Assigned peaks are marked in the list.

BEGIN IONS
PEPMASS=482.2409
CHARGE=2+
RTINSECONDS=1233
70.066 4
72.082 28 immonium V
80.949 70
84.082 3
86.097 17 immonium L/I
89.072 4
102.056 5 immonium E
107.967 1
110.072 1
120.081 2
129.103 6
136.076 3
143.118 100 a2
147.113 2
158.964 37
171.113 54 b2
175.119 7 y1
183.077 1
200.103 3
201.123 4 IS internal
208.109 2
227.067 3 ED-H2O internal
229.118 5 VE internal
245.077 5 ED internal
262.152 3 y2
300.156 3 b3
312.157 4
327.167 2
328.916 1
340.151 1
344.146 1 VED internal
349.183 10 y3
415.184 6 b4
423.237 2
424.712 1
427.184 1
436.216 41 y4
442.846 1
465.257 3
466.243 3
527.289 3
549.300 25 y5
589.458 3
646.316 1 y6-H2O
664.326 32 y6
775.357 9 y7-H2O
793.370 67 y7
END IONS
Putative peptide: AVEDISSSR (99%)
Modifications: none
Chemical formula: C38H66N12O17
Theoretical neutral mass: 962.4669 Da
Precursor error: +0.4 ppm
Cleavages seen: 7 of 8
From protein: Baculoviral IAP repeat-containing protein 2 (BIRC2, Q13490)
Location: 165-173
Protein's organism: Homo sapiens
Precursor neutral mass: 962.467 Da
Residues the ladder does not order: A1-V2

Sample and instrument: The sample was taken from Homo sapiens. Sample details: strain: HEK293T; material: cells; extract: GST-linear TUBE pulldown, in-gel tryptic digest. Protease: trypsin. Instrument and fragmentation method: Q Exactive, HCD.